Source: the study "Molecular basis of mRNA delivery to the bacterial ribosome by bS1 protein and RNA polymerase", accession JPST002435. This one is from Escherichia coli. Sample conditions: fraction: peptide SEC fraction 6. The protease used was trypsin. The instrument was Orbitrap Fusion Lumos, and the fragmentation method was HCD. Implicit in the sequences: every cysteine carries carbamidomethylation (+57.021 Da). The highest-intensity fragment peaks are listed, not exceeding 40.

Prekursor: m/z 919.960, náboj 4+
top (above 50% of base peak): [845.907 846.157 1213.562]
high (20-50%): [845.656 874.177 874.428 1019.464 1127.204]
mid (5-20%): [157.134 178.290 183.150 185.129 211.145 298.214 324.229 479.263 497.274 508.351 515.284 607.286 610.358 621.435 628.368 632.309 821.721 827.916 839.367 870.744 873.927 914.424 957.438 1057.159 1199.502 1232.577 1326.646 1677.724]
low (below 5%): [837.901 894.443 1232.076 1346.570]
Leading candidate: ALLPLLWEMFPNHPNLLPAYFAEDDHPQMEK [90%]
Mods: none; Cleavages seen: 12 of 30; Source protein: Putative acid--amine ligase YgiC (ygiC, P0ADT7); Position in protein: 268-298; Species: Escherichia coli; Order taken from the database: A1-L2, P4-L5, P11-L17, P18-Y20, A22-H26, P27-K31
Matched peaks:
157.13: a2
185.13: b2
298.21: b3
324.23: LLP internal
508.35: b5
621.44: b6
632.31: y5
821.72: y21^3+
839.37: y14^2+
845.66: y28^4+
845.91: y28^4+ 13C
846.16: y28^4+ 13C2
870.74: y22^3+
873.93: y29^4+
874.18: y29^4+ 13C
874.43: y29^4+ 13C2
914.42: y23^3+
957.44: y24^3+
1019.46: y25^3+
1057.16: y26^3+
1127.20: y28^3+
1199.50: y10
1232.08: y21^2+
1232.58: y21^2+ 13C
1346.57: y11
1677.72: y14